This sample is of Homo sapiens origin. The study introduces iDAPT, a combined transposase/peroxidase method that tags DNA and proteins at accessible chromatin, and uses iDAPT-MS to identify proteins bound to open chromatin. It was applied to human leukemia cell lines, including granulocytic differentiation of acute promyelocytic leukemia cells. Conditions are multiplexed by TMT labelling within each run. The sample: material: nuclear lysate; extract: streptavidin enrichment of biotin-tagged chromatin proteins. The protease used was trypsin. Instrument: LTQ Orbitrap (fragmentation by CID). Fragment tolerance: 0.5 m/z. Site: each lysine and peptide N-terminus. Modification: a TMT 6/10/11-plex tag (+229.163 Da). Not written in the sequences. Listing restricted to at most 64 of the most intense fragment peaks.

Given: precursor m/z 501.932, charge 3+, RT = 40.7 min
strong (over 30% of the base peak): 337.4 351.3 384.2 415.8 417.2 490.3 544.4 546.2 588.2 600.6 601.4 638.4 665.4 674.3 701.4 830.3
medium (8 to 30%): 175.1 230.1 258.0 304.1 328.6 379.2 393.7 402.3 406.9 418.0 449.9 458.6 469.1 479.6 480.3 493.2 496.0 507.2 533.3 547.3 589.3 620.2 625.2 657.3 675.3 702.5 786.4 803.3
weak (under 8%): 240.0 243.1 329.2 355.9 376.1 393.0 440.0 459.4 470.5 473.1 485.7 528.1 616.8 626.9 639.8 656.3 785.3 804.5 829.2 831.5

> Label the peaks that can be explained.
y1 +R = 175.1; y2 +E = 304.1; y3 +L = 417.2; y4 +E = 546.2; y5 +Q = 674.3; y5^2+ = 337.4; y6 +E = 803.3; y6^2+ = 402.3; y7^2+ +I = 458.6; b3 +SVG = 473.1; b4 +D = 588.2; b5 +I = 701.4; b5^2+ = 351.3; b6 +E = 830.3; b6^2+ = 415.8; b7^2+ +Q = 479.6; b8^2+ +E = 544.4; b9^2+ +L = 600.6; b10^2+ +E = 665.4; y4-H2O = 528.1; y5-NH3 = 657.3; y5-H2O^2+ = 328.6; y8-H2O^2+ = 507.2; precursor-H2O^3+ = 496.0; y3 iso1 = 418.0; y4 iso1 = 547.3; b4 iso1 = 589.3; y5 iso1 = 675.3; b5 iso1 = 702.5; y6 iso1 = 804.5; b6 iso1 = 831.5

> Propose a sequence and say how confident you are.
SVGDIEQELER
Probability: 0.99
Lower-ranked matches: -